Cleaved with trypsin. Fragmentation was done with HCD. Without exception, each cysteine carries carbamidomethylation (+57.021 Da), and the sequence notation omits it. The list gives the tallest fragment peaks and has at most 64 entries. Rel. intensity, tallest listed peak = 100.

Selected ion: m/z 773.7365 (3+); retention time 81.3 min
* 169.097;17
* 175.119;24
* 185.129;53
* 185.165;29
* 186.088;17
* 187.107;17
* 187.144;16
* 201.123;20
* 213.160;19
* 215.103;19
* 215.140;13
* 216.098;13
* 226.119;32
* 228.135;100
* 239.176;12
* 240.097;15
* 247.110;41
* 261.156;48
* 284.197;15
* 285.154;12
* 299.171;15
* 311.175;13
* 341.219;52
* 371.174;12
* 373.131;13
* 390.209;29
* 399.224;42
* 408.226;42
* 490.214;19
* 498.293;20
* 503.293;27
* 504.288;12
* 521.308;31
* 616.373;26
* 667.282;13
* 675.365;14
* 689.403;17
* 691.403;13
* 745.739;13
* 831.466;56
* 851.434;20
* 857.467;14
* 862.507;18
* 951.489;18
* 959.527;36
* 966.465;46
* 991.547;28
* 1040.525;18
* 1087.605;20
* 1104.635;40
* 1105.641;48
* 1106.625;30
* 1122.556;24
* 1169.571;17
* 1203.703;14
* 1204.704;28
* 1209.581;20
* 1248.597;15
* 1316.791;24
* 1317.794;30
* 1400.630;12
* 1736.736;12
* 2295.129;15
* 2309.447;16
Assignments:
| m/z | ion |
|---|---|
| 261.156 | y2 |
| 408.226 | y3 |
| 521.308 | y4 |
| 851.434 | y7 |
| 966.465 | y8 |
| 1122.556 | y10 |
| 1209.581 | y11 |
| 185.129 | b2 |
| 284.197 | b3 |
| 399.224 | b4 |
| 498.293 | b5 |
| 504.288 | y4-NH3 |
| 991.547 | b10-H2O |
| 285.154 | int GQV |
| 299.171 | int LGQ |
Match: ALVDVLGQVNTSGVDGSWLFNK, probability 99%
Molecular formula: C104H163N27O33; Monoisotopic mass: 2318.1907 Da; Matched intensity: 27%; Backbone bonds with an ion: 11 of 21; Neutral mass: 2318.188 Da; Residues whose order the peaks leave open: A1-L2, L6-T11, G13-V14, G16-W18, N21-K22